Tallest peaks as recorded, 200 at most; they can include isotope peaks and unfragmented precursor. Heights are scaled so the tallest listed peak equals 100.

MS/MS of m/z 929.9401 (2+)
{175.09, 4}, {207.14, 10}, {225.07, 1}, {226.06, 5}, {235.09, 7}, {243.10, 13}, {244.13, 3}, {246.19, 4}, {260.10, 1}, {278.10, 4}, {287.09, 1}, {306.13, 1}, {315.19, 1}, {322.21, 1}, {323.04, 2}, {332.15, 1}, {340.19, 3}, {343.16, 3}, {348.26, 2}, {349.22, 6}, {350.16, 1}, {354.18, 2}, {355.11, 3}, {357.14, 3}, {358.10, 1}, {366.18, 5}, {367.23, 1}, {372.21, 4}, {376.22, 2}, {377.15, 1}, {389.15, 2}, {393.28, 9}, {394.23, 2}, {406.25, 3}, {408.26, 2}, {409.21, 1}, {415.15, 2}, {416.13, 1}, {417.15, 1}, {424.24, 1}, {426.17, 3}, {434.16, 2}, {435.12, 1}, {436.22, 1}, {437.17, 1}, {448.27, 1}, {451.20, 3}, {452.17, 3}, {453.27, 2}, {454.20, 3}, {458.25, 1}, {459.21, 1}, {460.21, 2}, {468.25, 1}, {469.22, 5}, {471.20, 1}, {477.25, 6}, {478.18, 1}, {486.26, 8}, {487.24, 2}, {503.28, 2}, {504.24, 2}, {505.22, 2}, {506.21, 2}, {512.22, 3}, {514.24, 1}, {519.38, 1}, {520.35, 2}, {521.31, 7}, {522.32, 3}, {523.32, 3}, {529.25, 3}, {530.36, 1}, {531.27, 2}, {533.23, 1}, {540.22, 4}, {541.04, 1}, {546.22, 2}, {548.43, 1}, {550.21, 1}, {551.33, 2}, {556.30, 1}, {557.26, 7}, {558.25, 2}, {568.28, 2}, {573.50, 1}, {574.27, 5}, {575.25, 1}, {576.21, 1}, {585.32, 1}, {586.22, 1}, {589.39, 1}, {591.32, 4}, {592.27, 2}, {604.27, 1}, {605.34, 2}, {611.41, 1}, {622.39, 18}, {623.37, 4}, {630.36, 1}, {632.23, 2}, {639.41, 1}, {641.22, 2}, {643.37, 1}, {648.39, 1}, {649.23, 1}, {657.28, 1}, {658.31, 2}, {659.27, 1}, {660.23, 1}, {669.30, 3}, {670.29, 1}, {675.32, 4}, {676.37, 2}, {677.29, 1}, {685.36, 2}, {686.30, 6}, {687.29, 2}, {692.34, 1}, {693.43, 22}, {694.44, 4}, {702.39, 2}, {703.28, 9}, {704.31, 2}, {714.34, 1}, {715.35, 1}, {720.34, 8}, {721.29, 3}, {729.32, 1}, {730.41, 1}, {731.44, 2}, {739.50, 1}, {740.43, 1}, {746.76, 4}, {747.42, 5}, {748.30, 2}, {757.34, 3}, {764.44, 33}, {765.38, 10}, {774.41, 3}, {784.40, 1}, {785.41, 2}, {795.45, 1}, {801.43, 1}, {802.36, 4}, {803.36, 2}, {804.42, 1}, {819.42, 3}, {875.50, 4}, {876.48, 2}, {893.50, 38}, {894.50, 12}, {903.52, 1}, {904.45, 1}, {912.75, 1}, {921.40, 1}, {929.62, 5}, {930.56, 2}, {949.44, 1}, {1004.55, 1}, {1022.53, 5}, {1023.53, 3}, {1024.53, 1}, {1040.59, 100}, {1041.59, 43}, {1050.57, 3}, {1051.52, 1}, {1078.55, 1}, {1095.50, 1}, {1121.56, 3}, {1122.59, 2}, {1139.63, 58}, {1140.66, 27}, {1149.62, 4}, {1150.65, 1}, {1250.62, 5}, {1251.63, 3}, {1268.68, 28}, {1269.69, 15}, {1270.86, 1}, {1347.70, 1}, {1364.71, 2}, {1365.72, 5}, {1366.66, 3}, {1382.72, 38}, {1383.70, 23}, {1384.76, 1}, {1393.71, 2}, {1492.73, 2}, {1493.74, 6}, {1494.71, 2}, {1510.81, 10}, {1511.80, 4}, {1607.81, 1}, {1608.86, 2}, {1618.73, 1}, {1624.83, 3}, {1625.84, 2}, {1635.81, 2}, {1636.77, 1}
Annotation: 175.09: y1; 207.14: a2; 235.09: b2; 246.19: y2; 349.22: b3; 350.16: b3 13C; 393.28: y3; 394.23: y3 13C; 460.21: b4-NH3; 477.25: b4; 478.18: b4 13C; 521.31: y4; 522.32: y4 13C; 574.27: b5-NH3; 575.25: b5-NH3 13C; 591.32: b5; 592.27: b5 13C; 605.34: y5-NH3; 622.39: y5; 623.37: y5 13C; 675.32: y6-H2O; 693.43: y6; 694.44: y6 13C; 703.28: b6-NH3; 704.31: b6-NH3 13C; 720.34: b6; 721.29: b6 13C; 764.44: y7; 765.38: y7 13C; 802.36: b7-NH3; 803.36: b7-NH3 13C; 819.42: b7; 875.50: y8-H2O; 893.50: y8; 1022.53: y9-H2O; 1040.59: y9; 1041.59: y9 13C; 1121.56: y10-H2O; 1139.63: y10; 1140.66: y10 13C; 1149.62: b10-NH3; 1150.65: b10-NH3 13C; 1250.62: y11-H2O; 1268.68: y11; 1269.69: y11 13C; 1365.72: y12-NH3; 1366.66: y12-NH3 13C; 1382.72: y12; 1383.70: y12 13C; 1492.73: y13-H2O; 1493.74: y13-NH3; 1494.71: y13-NH3 13C; 1510.81: y13; 1511.80: y13 13C; 1624.83: y14; 1625.84: y14 13C
Ranked matches:
1. AYNQNEVFEAATQFAR	firm
Intensity explained: 68%; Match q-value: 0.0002; Order not fixed by the main ion series: A1-Y2

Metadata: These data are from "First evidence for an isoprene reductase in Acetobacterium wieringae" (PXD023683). Recorded for this sample: organism: enrichment culture (Acetobacterium wieringae and Comamonas sp.); material: cells; medium: H2/bicarbonate minimal medium; treatment: no isoprene; time: 10 days. Digestion protease: trypsin. Spectra were acquired by HCD fragmentation; the instrument was Orbitrap Fusion Lumos. Fragment tolerance: 0.5 m/z.